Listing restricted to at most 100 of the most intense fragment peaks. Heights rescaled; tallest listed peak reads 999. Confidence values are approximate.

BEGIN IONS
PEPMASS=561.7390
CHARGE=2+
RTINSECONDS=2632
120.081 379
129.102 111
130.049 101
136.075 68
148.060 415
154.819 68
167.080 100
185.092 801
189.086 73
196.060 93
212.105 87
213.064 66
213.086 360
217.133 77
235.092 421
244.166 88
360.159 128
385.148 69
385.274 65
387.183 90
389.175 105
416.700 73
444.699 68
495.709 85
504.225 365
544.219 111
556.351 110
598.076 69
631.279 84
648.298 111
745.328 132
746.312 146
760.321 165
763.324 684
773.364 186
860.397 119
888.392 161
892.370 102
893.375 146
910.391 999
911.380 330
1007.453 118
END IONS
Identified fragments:
mz,ion
148.06,y1
235.09,y2
648.30,y5
763.32,y6
910.39,y7
1007.45,y8
504.23,y8^2
213.09,b2
360.16,b3
631.28,b5
760.32,b6
888.39,b7
444.70,b7^2
130.05,y1-H2O
892.37,y7-H2O
893.38,y7-NH3
495.71,y8-NH3^2
185.09,a2
773.36,int(PFDREQ)
120.08,imm. F
Suggested sequence: DPFDREQSE (0.99)
Modifications: none; Precursor mass error: +0.8 ppm; Bonds covered: 8 of 8; From protein: Vitellogenin (RvY_01318-1, A0A1D1UN12); Position in protein: 1074-1082; Specificity: one end was not made by the enzyme; Order not fixed by the main ion series: none

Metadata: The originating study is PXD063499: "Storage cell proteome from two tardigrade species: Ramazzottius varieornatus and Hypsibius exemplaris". Organisms in this study: Ramazzottius varieornatus and Hypsibius exemplaris. Conditions of this sample: material: storage cells; treatment: starved 48 h. Digest: trypsin. MS/MS on Orbitrap Exploris 480, fragmentation by HCD.